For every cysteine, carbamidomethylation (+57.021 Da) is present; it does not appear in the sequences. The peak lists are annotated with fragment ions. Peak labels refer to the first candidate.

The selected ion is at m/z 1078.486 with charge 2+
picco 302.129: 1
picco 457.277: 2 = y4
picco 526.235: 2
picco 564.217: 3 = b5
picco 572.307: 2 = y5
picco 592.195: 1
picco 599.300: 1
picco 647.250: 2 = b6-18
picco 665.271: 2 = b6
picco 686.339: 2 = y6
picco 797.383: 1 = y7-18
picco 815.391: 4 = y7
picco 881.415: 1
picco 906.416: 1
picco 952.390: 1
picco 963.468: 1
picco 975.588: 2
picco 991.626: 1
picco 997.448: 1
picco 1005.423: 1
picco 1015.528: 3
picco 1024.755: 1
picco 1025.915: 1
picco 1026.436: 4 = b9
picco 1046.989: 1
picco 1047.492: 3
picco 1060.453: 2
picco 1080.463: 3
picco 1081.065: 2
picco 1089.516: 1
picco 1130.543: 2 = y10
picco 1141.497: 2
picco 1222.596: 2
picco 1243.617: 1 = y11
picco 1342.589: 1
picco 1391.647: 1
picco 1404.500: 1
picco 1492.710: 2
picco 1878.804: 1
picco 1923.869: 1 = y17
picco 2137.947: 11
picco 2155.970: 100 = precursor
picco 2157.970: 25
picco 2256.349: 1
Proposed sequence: MTAEMTTM[+15.9949]LDTVENDPNVK (prob. 0.90)
Calculated mass: 2154.9483 Da; Explained intensity: 62%; Precursor neutral mass: 2154.957 Da

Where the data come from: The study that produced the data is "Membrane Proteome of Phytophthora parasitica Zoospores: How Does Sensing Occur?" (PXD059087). Sample organism: Phytophthora nicotianae. Experimental condition: material: zoospore flagella membrane fraction; time: zoospore stage; medium: V8 liquid medium, then 2% water agar for 7 days, zoospores released in water; extract: membrane-enriched (Mem-PER), SDS-PAGE gel band in-gel tryptic digest. Digestion protease: trypsin. Instrument used: timsTOF Pro.